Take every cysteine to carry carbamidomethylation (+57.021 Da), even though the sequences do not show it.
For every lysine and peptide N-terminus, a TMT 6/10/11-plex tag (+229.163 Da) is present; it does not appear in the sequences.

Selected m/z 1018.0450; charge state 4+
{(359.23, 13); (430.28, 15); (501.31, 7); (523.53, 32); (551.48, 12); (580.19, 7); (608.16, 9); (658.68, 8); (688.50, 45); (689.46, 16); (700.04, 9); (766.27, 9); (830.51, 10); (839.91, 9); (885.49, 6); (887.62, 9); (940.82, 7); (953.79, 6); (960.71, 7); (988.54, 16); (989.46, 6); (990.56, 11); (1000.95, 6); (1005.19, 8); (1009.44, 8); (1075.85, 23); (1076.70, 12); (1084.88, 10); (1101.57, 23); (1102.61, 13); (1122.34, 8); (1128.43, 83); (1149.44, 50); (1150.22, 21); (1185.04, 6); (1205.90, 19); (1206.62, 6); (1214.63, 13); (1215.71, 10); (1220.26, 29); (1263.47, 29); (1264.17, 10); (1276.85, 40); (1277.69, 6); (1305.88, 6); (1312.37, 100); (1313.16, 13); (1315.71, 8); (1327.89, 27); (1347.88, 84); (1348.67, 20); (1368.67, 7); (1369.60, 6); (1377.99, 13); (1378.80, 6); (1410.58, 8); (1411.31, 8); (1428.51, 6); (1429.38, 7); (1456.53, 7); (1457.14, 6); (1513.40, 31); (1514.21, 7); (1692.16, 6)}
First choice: SNSQQDVILTTQDIFEDDIFATEAIKPSQK (almost certain, 99%)
Mods: only the fixed ones | Calculated mass: 4068.1512 Da | Error: -0.1 ppm | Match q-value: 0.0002 | Protein's organism: Homo sapiens | Precursor neutral mass: 4068.151 Da | Residues the ladder does not order: S1-V7, E16-D17, D18-I19, T22-A24, P27-K30
Interpreted peaks:
{(359.23, 13) = y1-NH3; (430.28, 15) = ?; (501.31, 7) = b3-NH3; (523.53, 32) = y5(2+); (551.48, 12) = b8(2+); (580.19, 7) = y6(2+); (608.16, 9) = ?; (658.68, 8) = ?; (688.50, 45) = y4; (689.46, 16) = y4 13C; (700.04, 9) = ?; (766.27, 9) = y10(2+); (830.51, 10) = b13(2+) or y11-H2O(2+); (839.91, 9) = y11(2+); (885.49, 6) = y19(3+); (887.62, 9) = ?; (940.82, 7) = ?; (953.79, 6) = y13(2+); (960.71, 7) = b15(2+); (988.54, 16) = b7; (989.46, 6) = b7 13C; (990.56, 11) = y22(3+); (1000.95, 6) = ?; (1005.19, 8) = ?; (1009.44, 8) = ?; (1075.85, 23) = y15(2+); (1076.70, 12) = ?; (1084.88, 10) = ?; (1101.57, 23) = b8; (1102.61, 13) = b8 13C; (1122.34, 8) = ?; (1128.43, 83) = ?; (1149.44, 50) = y16(2+); (1150.22, 21) = ?; (1185.04, 6) = ?; (1205.90, 19) = y17(2+); (1206.62, 6) = ?; (1214.63, 13) = b9; (1215.71, 10) = b9 13C; (1220.26, 29) = ?; (1263.47, 29) = y18(2+); (1264.17, 10) = ?; (1276.85, 40) = ?; (1277.69, 6) = ?; (1305.88, 6) = b21(2+); (1312.37, 100) = ?; (1313.16, 13) = ?; (1315.71, 8) = b10; (1327.89, 27) = ?; (1347.88, 84) = ?; (1348.67, 20) = ?; (1368.67, 7) = y20-H2O(2+); (1369.60, 6) = ?; (1377.99, 13) = y20(2+); (1378.80, 6) = ?; (1410.58, 8) = ?; (1411.31, 8) = ?; (1428.51, 6) = y21(2+); (1429.38, 7) = ?; (1456.53, 7) = b24(2+); (1457.14, 6) = ?; (1513.40, 31) = ?; (1514.21, 7) = ?; (1692.16, 6) = ?}

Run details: Derived from Homo sapiens. The enzyme used for digestion was trypsin. Acquisition: CID on Orbitrap Fusion Lumos. Fragment masses are of low resolution, good to about 0.5 m/z.